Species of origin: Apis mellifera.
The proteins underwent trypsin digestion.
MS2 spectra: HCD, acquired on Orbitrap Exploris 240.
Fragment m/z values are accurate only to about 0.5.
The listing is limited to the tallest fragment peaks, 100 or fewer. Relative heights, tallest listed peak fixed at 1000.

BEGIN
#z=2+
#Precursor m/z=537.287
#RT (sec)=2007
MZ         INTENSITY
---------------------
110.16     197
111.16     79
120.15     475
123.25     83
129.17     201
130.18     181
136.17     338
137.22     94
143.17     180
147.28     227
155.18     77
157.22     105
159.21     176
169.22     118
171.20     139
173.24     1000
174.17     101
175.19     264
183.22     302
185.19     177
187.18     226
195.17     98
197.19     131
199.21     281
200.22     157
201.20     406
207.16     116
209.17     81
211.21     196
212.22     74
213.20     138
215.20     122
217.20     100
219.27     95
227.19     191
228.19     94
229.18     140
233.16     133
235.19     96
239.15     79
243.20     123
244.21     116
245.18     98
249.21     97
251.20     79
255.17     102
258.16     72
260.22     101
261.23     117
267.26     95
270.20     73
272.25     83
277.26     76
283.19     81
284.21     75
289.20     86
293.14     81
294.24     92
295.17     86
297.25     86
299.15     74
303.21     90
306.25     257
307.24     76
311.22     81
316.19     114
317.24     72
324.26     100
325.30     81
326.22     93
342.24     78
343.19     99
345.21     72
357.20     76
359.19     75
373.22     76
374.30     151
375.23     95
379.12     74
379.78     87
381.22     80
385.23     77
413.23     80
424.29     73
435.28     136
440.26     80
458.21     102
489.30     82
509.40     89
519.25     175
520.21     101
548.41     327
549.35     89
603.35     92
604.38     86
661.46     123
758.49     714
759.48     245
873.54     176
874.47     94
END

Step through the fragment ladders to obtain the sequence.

For precursor m/z 537.287 and charge 2+: neutral mass 1072.559 Da.

Reading the y ions from the C-terminus, with water plus a proton (19.018) as the start:
y1 175.19: +156.17 = R
y2 306.25: +131.06 = M
y3 435.28: +129.03 = E
y4 548.41: +113.13 = L/I
y5 661.46: +113.05 = L/I
y6 758.49: +97.03 = P
y7 873.54: +115.05 = D
Step from the last y ion to MH+: 200.03 = a gap (could be A + E, or C + P, or L/I + S, or T + V, in either order)

Beginning at a proton (1.007), read the b ions from the N-terminus:
b2 201.20: +200.19 = a gap (could be A + E, or C + P, or L/I + S, or T + V, in either order)
b3 316.19: +114.99 = D
b4 413.23: +97.04 = P

Reading, N- to C-terminus: [gap 200.19]DPLLEMR (unresolved stretches are given as masses). Each L may be isoleucine.

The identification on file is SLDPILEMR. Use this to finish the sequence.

The gap of 200.19 is SL, calculated 200.116.
The peptide's calculated mass is 1072.559 Da.

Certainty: 99%
Peak annotations: y1-H2O 157.22 | a2 173.24 | y1 175.19 | b2-H2O 183.22 | b2 201.20 | y2-NH3 289.20 | b3-NH3 299.15 | y2 306.25 | b3 316.19 | a4 385.23 | b4 413.23 | y3 435.28 | y4 548.41 | y4 M+1 549.35 | y5 661.46 | y6 758.49 | y6 M+1 759.48 | y7 873.54 | y7 M+1 874.47